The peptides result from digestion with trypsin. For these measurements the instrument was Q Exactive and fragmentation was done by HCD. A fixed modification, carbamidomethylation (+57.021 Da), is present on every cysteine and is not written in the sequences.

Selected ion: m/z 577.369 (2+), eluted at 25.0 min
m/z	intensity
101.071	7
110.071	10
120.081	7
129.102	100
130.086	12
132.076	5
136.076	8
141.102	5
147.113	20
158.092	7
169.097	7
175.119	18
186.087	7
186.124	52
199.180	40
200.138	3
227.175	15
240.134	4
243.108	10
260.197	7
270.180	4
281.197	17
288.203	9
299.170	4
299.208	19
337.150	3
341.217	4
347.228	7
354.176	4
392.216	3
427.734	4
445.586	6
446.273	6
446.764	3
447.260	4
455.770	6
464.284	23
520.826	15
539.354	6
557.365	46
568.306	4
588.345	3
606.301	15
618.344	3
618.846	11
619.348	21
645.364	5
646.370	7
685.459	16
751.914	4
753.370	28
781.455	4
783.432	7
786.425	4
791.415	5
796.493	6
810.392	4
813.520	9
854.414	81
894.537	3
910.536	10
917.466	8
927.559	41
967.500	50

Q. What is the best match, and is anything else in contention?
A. LLNQKPLSLK - firm

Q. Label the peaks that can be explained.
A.
129.102 → y1-H2O+
557.365 → y5+
927.559 → y8+
199.180 → a2+
464.284 → y8++
147.113 → y1+
685.459 → y6+
227.175 → b2+
520.826 → y9++
130.086 → y1-NH3+
910.536 → y8-NH3+
813.520 → y7+
347.228 → y3+
260.197 → y2+
101.071 → imm Q
455.770 → y8-NH3++
796.493 → y7-NH3+
539.354 → y5-H2O+
341.217 → b3+
270.180 → y5-H2O++
894.537 → b8+
Further peaks fit a co-eluting peptide: GKITFCTGIR (2+, m/z 576.81): y1+ 175.119, b2+ 186.124, y2+ 288.203, b3+ 299.208, y4+ 446.273, y5+ 606.301, y6+ 753.370, y7+ 854.414, y8+ 967.500